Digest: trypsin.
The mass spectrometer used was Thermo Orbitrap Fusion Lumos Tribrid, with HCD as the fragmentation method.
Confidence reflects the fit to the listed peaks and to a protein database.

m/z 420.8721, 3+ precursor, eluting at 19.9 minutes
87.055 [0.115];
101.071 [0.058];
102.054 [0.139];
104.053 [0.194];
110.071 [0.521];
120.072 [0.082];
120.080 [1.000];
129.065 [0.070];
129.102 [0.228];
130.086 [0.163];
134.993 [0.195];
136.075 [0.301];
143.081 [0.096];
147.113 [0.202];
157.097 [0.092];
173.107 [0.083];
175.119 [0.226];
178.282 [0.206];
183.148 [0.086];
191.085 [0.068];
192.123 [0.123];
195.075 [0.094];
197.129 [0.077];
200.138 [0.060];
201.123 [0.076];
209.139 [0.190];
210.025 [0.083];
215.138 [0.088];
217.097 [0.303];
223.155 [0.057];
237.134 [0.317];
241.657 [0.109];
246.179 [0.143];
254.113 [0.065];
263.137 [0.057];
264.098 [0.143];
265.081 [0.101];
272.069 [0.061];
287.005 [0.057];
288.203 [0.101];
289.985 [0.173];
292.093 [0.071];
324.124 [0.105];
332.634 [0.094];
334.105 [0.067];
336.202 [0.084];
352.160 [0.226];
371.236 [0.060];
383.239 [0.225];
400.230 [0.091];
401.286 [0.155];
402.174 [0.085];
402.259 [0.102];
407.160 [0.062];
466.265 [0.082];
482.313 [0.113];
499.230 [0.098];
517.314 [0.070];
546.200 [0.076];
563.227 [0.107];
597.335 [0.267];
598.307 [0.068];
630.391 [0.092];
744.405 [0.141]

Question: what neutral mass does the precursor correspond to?
1259.594 Da, calculated as (m/z − 1.00728) × 3.

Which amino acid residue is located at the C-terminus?
K, lysine.

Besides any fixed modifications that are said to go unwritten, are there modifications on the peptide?
The answer is no.

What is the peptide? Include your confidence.
NPSSMFDVHVK (near certain)

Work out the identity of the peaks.
87.06 a1 | 104.05 Imm-M | 110.07 Imm-H | 120.08 Imm-F | 129.10 y1-H2O | 130.09 y1-NH3 | 147.11 y1 | 192.12 y3++ | 195.08 b2-NH3 | 241.66 y4++ | 246.18 y2 | 336.20 int. VHV | 352.16 int. DVH | 383.24 y3 | 482.31 y4 | 499.23 int. FDVH | 597.34 y5 | 744.41 y6

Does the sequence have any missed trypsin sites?
Missed sites: 0.

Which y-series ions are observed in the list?
y1, y2, y3, y4, y5 and y6.